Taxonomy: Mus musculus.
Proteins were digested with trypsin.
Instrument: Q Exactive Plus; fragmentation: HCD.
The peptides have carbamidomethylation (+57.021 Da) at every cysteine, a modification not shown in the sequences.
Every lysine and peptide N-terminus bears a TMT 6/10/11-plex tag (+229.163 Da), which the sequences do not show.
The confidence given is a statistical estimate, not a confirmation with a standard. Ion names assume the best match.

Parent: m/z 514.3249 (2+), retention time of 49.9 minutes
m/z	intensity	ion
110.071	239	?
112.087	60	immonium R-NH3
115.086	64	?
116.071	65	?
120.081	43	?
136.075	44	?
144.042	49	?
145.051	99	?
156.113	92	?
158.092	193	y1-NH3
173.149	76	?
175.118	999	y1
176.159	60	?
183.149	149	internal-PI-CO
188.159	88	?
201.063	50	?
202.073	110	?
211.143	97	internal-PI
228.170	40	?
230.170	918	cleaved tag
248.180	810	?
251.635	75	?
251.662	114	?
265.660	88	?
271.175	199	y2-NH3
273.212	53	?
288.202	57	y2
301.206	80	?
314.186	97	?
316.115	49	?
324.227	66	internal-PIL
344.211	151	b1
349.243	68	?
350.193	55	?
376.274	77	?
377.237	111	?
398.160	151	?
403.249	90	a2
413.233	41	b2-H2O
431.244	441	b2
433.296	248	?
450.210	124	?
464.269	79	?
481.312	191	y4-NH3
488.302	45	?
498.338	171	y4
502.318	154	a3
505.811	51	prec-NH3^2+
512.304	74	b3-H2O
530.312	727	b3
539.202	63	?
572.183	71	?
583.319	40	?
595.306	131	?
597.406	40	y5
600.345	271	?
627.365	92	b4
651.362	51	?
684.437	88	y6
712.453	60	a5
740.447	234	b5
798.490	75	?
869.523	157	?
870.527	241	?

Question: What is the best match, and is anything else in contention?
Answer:
- NSVPILR, confident, 98%